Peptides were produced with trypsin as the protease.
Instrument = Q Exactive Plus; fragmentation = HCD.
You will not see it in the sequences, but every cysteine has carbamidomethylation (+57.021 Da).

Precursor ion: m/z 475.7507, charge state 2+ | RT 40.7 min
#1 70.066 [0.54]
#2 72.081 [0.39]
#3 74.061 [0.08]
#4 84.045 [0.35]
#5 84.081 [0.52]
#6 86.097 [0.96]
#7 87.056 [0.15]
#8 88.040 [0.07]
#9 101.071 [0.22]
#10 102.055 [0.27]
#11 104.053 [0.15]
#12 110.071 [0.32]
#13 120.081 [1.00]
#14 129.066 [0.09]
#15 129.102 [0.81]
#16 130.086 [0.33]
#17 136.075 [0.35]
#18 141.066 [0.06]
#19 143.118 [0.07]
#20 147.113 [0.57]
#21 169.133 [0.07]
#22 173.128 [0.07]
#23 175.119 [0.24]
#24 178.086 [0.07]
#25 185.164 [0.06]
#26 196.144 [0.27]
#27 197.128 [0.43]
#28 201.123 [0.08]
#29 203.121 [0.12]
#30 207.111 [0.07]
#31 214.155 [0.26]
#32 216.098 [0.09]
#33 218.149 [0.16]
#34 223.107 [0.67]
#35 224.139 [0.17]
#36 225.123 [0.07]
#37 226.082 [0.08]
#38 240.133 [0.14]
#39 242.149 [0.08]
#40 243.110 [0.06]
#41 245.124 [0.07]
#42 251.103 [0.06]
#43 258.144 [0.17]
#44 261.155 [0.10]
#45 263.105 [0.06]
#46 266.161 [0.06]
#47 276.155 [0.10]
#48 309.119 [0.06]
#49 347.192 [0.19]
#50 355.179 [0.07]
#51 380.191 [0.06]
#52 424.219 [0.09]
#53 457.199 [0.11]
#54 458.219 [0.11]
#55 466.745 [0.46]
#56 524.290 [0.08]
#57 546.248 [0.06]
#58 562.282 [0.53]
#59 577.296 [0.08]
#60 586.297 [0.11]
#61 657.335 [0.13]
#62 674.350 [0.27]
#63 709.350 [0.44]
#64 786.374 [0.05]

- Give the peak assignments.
  m/z 147.113: y1
m/z 276.155: y2
m/z 347.192: y3
m/z 562.282: y5
m/z 709.350: y6
m/z 355.179: y6++
m/z 242.149: b2
m/z 129.102: y1-H2O
m/z 130.086: y1-NH3
m/z 258.144: y2-H2O
m/z 458.219: y4-NH3
m/z 224.139: b2-H2O
m/z 225.123: b2-NH3
m/z 586.297: b5-H2O
m/z 657.335: b6-H2O
m/z 786.374: b7-H2O
m/z 101.071: a1
m/z 214.155: a2
m/z 466.745: p-H2O++
m/z 216.098: int SQ
m/z 84.045: Imm-E-H2O
m/z 84.081: Imm-K-NH3
m/z 86.097: Imm-L/I
m/z 102.055: Imm-E
m/z 120.081: Imm-F

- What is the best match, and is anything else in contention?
  QLFSQAEK
Reliability: 0.99
Competing matches: none found

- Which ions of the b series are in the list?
  b2.